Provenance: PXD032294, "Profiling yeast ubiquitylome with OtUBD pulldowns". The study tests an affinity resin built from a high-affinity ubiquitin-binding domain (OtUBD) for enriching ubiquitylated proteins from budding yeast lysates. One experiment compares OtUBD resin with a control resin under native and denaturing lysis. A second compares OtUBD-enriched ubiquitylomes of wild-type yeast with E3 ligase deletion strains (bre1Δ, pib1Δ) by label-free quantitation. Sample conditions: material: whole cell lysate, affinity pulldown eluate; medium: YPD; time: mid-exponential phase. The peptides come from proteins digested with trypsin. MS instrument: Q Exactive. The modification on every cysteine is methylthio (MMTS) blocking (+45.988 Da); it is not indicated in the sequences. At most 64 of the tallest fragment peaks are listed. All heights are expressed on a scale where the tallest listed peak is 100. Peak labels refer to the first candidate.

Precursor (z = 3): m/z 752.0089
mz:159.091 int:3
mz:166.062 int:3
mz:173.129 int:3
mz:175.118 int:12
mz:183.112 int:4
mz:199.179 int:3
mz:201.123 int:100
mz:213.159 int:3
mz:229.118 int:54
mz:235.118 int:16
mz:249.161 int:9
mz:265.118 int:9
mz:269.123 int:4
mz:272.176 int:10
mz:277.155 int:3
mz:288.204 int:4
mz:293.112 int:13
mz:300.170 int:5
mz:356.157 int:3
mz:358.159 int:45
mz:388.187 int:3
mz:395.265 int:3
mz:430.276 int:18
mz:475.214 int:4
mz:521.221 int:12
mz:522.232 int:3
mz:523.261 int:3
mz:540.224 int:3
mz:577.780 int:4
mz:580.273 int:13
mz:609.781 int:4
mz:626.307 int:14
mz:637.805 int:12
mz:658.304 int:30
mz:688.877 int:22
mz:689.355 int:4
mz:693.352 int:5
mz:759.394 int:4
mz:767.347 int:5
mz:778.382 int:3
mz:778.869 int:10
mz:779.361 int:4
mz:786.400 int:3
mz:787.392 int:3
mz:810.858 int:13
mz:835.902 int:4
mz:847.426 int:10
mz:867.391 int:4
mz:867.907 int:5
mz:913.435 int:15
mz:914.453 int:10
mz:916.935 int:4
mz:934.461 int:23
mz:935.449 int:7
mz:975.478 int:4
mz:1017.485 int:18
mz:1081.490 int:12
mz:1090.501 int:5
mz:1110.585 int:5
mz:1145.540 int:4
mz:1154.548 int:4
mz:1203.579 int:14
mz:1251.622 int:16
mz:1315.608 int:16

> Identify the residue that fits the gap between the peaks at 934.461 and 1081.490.
The gap comes to 147.029. The residue that fits is methionine (M) with oxidation, residue mass 147.035.

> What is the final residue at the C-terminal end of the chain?
R (arginine).

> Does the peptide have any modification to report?
Yes. What should be reported: oxidation on M11.

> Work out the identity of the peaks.
  175.118 y1
  288.204 y2
  430.276 y4
  689.355 y7
  847.426 y9
  934.461 y10
  1081.490 y11
  609.781 y12++
  1315.608 y13
  658.304 y13++
  767.347 y15++
  810.858 y16++
  867.391 y17++
  229.118 b2
  358.159 b3
  521.221 b4
  1154.548 y12-CH4SO
  577.780 y12-CH4SO++
  626.307 y13-CH4SO++
  201.123 a2
  235.118 int. PH
  249.161 int. YI-CO
  265.118 int. EY-CO
  277.155 int. YI
  293.112 int. EY

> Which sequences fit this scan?
DLEYISSMPHM[Oxidation]SGTSGDAAIR
ID confidence: almost certain
Likely also present: IWLDSEEGQNAIK (2+, m/z 751.88): b2 300.170, y7 759.394, y9 975.478, y10 1090.501, y11 1203.579